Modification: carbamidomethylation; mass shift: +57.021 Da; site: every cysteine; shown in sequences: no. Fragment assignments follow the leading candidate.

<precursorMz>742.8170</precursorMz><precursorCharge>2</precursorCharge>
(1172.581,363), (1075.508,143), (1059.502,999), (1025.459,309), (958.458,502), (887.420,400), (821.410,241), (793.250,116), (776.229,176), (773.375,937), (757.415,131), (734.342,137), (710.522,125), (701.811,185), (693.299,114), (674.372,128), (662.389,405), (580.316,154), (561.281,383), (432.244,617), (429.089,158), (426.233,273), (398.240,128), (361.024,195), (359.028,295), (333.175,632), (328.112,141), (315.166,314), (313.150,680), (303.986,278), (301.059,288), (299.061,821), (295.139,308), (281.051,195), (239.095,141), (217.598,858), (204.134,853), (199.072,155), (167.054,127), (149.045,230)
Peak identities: 204.134 = y2; 333.175 = y3; 432.244 = y4; 561.281 = y5; 315.166 = y3-H2O; 1025.459 = y9; 821.410 = y7; 199.072 = b2-H2O; 1075.508 = y10-CH4SO; 328.112 = b3-H2O; 674.372 = y6; 793.250 = b7-H2O
Best match: ESENGM(+15.99)M(+15.99)LEVEGK
Certainty: confident, 99%
Mods: oxidation on M6 and oxidation on M7
Calculated monoisotopic mass: 1483.6171 Da
Mass error: +1.6 ppm
Matched intensity: 30%
Protein's organism: Danio rerio
Observed mass: 1483.619 Da

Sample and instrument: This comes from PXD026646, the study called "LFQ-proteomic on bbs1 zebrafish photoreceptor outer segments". The sample material stems from Danio rerio. Recorded for this sample: material: photoreceptor outer segments (retina); genotype: bbs1 knockout; time: adult, 5 months; extract: sucrose gradient enriched outer segments. The digest was prepared with trypsin. The instrument was Q Exactive HF, and the fragmentation method was HCD.